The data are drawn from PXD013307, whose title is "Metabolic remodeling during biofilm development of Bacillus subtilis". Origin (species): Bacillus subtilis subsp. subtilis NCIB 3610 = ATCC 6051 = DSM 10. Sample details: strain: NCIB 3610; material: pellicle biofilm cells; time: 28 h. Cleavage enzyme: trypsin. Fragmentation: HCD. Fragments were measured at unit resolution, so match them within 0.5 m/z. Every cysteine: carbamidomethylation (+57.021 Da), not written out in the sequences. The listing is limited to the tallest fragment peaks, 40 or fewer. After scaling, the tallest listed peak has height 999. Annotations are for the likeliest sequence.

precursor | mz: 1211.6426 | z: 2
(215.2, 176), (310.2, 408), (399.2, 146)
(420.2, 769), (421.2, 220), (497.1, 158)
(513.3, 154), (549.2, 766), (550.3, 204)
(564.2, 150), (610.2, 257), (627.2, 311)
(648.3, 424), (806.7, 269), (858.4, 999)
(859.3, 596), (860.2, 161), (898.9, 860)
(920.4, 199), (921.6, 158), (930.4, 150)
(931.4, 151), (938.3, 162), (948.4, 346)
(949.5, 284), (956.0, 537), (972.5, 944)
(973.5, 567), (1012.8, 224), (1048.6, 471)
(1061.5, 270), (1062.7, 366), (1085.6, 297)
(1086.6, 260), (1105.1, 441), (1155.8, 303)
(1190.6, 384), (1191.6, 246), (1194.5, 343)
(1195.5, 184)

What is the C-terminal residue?
Arginine (R)

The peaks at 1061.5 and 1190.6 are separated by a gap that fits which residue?
They sit 129.1 apart, and that matches glutamate (E) (residue mass 129.0).

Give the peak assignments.
y4 (420.2) | y5 (549.2) | y6 (648.3) | y8 (858.4) | y9 (972.5) | y10 (1085.6) | y14^2 (806.7) | y16^2 (898.9) | y17^2 (956.0) | b2 (215.2) | b4 (399.2) | b5 (513.3) | b6 (627.2) | b9 (948.4) | b10 (1061.5) | b11 (1190.6) | b3-18 (310.2) | b6-17 (610.2) | b9-18 (930.4) | b9-17 (931.4) | a9 (920.4) | y4 M+1 (421.2) | y5 M+1 (550.3) | y8 M+1 (859.3) | y9 M+1 (973.5) | y10 M+1 (1086.6) | b11 M+1 (1191.6)

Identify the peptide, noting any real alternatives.
1. ITLANNPSHLEFINPIVEGSTR 99%

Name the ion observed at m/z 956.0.
m/z 956.0 represents y17^2, namely the last 17 residues (NPSHLEFINPIVEGSTR), charge 2+.

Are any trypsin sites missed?
No site was missed.

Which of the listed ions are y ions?
y4, y5, y6, y8, y9, y10, y14, y16 and y17.

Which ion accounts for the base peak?
Identity of m/z 858.4: y8 - the last 8 residues (PIVEGSTR), charge 1+.